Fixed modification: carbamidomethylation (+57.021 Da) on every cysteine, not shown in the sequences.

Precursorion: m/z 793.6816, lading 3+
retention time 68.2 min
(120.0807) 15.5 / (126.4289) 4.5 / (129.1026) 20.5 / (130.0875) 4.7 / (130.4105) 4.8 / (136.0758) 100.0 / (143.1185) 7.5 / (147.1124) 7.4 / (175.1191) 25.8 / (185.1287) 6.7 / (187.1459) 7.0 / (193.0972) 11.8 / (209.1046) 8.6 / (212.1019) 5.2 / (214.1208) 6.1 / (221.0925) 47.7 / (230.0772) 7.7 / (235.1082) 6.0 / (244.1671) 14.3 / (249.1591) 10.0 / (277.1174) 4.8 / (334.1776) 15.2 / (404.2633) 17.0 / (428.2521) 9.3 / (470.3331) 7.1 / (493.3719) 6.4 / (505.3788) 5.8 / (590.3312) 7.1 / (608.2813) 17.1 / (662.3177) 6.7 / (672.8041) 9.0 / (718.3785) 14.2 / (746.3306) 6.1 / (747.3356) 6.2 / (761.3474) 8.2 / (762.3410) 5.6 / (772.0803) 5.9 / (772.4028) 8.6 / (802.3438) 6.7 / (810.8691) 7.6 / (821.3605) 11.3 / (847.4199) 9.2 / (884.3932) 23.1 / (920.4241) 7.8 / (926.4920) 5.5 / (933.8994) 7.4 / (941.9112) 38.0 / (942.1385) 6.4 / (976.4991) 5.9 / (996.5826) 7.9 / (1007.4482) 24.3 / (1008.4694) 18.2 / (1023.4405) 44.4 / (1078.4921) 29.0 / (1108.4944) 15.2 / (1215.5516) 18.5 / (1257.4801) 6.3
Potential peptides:
- YGLYDFEFEHACEGAADTKR | high
Modifications: only the fixed ones
Precursor error: -1.8 ppm
Bond coverage: 16 of 19
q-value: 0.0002
Observed mass: 2378.023 Da
Residues the ladder does not order: G14-A15, A16-D17, T18-K19
Annotation: 175.1191: y1 +R; 404.2633: y3 +TK; 590.3312: y5 +AD; 718.3785: y7 +GA; 847.4199: y8 +E; 1007.4482: y9 +C; 1078.4921: y10 +A; 1215.5516: y11 +H; 608.2813: y11++; 672.8041: y12++ +E; 746.3306: y13++ +F; 810.8691: y14++ +E; 884.3932: y15++ +F; 941.9112: y16++ +D; 1023.4405: y17++ +Y; 1108.4944: y19++ +GL; 221.0925: b2 +YG; 334.1776: b3 +L; 802.3438: y14-NH3++; 193.0972: a2; 209.1046: int(HA); 277.1174: int(FE); 120.0807: Imm-F; 136.0758: Imm-Y

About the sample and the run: Proteins were digested with trypsin. Spectra were acquired on Q Exactive HF.